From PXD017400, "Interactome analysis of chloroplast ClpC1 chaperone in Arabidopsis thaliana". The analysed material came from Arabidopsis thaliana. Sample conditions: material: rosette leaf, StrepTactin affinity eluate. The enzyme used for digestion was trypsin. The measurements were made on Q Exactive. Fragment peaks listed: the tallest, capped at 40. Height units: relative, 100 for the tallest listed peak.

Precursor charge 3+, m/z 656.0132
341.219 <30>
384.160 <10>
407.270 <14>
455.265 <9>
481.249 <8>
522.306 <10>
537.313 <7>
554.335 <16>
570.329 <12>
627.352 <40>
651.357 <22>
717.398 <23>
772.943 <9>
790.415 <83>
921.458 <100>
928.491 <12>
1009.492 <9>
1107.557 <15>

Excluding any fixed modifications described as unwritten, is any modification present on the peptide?
No modification to report.

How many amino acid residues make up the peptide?
Number of residues: 18.

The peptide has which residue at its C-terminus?
K, lysine.

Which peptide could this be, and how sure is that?
LGVGQVYAASVMYGYFLK
Assignment confidence: confident, 99%

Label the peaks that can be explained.
407.270 [y3], 570.329 [y4], 627.352 [y5], 790.415 [y6], 921.458 [y7], 1107.557 [y9], 455.265 [b5], 554.335 [b6], 717.398 [b7], 537.313 [b6-NH3], 928.491 [b10-H2O], 384.160 [internal YGY], 481.249 [internal GYFL]

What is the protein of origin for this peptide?
Alanine-tRNA ligase, putative (DUF760) (At1g48450, Q9LP80), residues 237 to 254; it is shared, with other genes numbering 3.

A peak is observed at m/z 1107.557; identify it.
The peak at m/z 1107.557 is the ion y9, which here means the last 9 residues (SVMYGYFLK), charge 1+.